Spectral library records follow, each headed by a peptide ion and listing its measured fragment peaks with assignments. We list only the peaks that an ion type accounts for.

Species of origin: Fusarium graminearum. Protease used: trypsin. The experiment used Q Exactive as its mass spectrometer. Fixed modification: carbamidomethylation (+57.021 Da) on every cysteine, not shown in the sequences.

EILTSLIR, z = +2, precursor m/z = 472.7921
74.061 56 T immonium
84.045 46 E-H2O immonium
86.097 999 L/I immonium
102.056 46 a1
158.093 25 y1-NH3
161.093 27 internal TS-CO
173.130 19 internal SL-CO
175.120 168 y1
189.088 22 internal TS
201.124 46 internal SL
215.140 547 a2
225.124 45 b2-H2O
243.135 135 b2
271.177 49 y2-NH3
288.204 70 y2
338.209 30 b3-H2O
342.724 24 y6-H2O^2+
401.288 110 y3
439.257 22 b4-H2O
488.321 272 y4
571.360 28 y5-H2O
589.369 514 y5
684.443 45 y6-H2O
702.453 399 y6
Conf.: confident

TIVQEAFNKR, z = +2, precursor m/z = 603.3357
84.045 52 E-H2O immonium
84.082 51 K-NH3 immonium
86.097 216 L/I immonium
87.056 20 N immonium
101.072 98 Q immonium
102.055 22 E immonium
120.081 54 F immonium
175.120 173 y1
187.145 999 a2
215.140 629 b2
228.135 114 internal VQ
258.110 35 internal QE
303.215 24 y2
314.209 52 b3
329.149 18 internal QEA
357.176 28 internal VQE
400.230 25 y3-NH3
417.257 58 y3
437.732 92 y7-H2O^2+
438.227 126 y7-NH3^2+
446.736 57 y7^2+
487.757 17 y8-NH3^2+
496.271 205 y8^2+
552.810 27 y9^2+
564.329 73 y4
635.365 255 y5
746.394 19 y6-H2O
747.381 29 y6-NH3
764.408 430 y6
874.448 44 y7-H2O
875.442 103 y7-NH3
892.467 437 y7
974.504 40 y8-NH3
991.536 516 y8
Conf.: confident

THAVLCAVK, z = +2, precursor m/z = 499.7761
72.082 503 V immonium
74.061 210 a1
84.082 282 K-NH3 immonium
86.097 356 L/I immonium
110.072 299 H immonium
129.103 462 y1-H2O
130.087 226 y1-NH3
147.113 452 y1
209.104 105 internal HA
211.120 145 a2
221.106 125 b2-H2O
239.114 999 b2
246.182 133 y2
310.151 353 b3
331.142 83 internal CAV
449.251 336 y8^2+
477.251 140 y4
522.306 135 b5
590.333 170 y5
689.406 208 y6
753.373 135 b7
760.442 591 y7
Conf.: confident

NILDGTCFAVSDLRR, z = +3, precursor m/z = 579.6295
120.081 51 F immonium
133.043 31 C(cam) immonium
175.119 177 y1
200.140 999 a2
201.123 29 internal LD-CO
222.656 23 y3^2+
228.135 179 b2
229.118 36 internal LD
274.104 20 internal DGT
341.218 26 b3
379.144 47 internal CFA
427.279 46 y3-NH3
444.304 159 y3
482.272 30 y8^2+
542.305 23 y4-NH3
553.777 21 y9-NH3^2+
562.287 55 y9^2+
612.812 52 y10^2+
629.336 129 y5-NH3
632.321 81 y11-H2O^2+
641.324 936 y11^2+
646.368 46 y5
689.830 65 y12-H2O^2+
698.838 520 y12^2+
728.409 90 y6-NH3
745.433 33 y6
746.373 72 y13-H2O^2+
746.880 85 y13-H2O^2+ isotope
755.379 991 y13^2+
799.446 95 y7-NH3
816.465 39 y7
946.515 83 y8-NH3
1106.549 35 y9-NH3
1379.637 26 y12-NH3
Conf.: confident